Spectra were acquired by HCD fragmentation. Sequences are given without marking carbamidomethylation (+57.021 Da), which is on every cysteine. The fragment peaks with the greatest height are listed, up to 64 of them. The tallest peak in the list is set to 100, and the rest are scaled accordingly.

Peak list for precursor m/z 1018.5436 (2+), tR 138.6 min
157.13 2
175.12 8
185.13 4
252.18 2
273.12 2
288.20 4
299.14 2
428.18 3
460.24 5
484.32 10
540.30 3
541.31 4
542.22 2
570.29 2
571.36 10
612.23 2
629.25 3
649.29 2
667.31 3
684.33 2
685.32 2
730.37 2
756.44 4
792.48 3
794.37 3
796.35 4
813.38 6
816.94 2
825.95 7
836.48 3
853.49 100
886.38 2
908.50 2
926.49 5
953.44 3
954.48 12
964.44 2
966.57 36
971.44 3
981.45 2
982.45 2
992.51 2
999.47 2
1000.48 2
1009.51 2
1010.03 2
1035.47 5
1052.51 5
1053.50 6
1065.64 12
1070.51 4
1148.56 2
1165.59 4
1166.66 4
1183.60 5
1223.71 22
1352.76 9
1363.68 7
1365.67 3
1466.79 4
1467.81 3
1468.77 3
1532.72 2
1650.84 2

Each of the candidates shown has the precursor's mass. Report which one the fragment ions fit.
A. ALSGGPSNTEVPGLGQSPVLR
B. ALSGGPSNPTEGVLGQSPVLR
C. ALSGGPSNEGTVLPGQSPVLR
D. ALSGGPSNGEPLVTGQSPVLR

C, ALSGGPSNEGTVLPGQSPVLR. b and y ions matched: 12 for A, 12 for B, 20 for C and 12 for D.

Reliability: 99%
Peak assignments: y1 = 175.12 | y2 = 288.20 | y4 = 484.32 | y5 = 571.36 | y7 = 756.44 | y8 = 853.49 | y9 = 966.57 | y10 = 1065.64 | y12 = 1223.71 | y13 = 1352.76 | y14 = 1466.79 | y16^2 = 825.95 | y19^2 = 926.49 | b2 = 185.13 | b7 = 570.29 | b8 = 684.33 | b9 = 813.38 | b11 = 971.44 | b12 = 1070.51 | b13 = 1183.60 | y16-H2O^2 = 816.94 | b8-NH3 = 667.31 | b9-NH3 = 796.35 | b11-H2O = 953.44 | b12-H2O = 1052.51 | b13-H2O = 1165.59 | a2 = 157.13 | p-NH3^2 = 1010.03 | internal GQS = 273.12 | internal PSN = 299.14 | internal PSNE = 428.18